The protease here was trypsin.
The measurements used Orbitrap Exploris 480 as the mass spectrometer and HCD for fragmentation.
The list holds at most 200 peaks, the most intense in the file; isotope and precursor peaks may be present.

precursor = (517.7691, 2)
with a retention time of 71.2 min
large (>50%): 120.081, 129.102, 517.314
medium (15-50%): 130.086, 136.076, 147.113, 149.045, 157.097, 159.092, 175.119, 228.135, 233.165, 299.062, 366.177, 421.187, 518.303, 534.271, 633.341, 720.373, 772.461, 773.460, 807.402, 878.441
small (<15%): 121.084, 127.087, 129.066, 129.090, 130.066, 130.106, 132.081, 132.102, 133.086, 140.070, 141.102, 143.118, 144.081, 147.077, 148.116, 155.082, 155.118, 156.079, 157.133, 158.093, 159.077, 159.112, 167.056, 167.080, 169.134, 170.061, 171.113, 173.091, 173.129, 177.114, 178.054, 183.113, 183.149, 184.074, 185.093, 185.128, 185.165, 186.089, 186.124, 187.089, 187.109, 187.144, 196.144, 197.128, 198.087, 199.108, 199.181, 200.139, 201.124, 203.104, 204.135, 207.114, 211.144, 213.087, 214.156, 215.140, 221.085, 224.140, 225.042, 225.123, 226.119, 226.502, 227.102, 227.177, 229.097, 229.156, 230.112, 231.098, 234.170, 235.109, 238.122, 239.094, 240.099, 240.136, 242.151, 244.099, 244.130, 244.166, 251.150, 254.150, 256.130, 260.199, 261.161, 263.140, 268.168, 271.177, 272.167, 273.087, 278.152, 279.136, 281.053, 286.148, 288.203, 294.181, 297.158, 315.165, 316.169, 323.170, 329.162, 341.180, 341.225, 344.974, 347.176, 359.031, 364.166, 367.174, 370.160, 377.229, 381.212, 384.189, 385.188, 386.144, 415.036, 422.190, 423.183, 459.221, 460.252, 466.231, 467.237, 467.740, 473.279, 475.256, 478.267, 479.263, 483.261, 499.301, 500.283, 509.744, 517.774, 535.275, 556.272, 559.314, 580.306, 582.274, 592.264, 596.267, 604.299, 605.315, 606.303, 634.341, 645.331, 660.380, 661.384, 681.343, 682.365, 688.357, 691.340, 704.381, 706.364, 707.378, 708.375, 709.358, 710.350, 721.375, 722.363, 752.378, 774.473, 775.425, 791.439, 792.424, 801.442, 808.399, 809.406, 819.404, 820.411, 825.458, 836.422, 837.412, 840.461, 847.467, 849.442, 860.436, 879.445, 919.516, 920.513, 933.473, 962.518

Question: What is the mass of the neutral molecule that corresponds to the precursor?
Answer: Subtract 1.00728 from the m/z and multiply the result by 2: 1033.524 Da.

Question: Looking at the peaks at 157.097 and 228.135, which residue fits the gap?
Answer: Subtraction gives 71.038, which matches the residue mass of alanine (A) (71.037).

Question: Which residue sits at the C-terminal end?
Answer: Lysine (K).

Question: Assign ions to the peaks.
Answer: 147.11: y1, 204.14: y2, 364.17: y3, 421.19: y4, 534.27: y5, 633.34: y6, 720.37: y7, 807.40: y8, 878.44: y9, 157.10: b1, 228.14: b2, 315.17: b3, 130.09: y1-NH3, 186.12: y2-H2O, 187.11: y2-NH3, 860.44: y9-H2O, 297.16: b3-H2O, 384.19: b4-H2O, 483.26: b5-H2O, 129.10: a1, 200.14: a2, 130.11: a1 isotope, 148.12: y1 isotope, 422.19: y4 isotope, 535.28: y5 isotope, 634.34: y6 isotope, 721.38: y7 isotope, 808.40: y8 isotope, 809.41: y8 2nd isotope, 879.45: y9 isotope

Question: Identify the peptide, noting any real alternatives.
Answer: [Carbamyl]-LASSVLGC[Carbamidomethyl]GK
Posterior probability: 90%

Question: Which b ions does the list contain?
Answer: b1, b2 and b3.

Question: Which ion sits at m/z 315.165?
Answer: Identity of m/z 315.165: b3 - the first 3 residues (LAS), charge 1+.

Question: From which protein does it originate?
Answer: Ribosomal protein L19 (RPL19B, A0ABP0BMC4, Sporothrix eucalyptigena), residues 55 to 64 (shared; other genes: 1).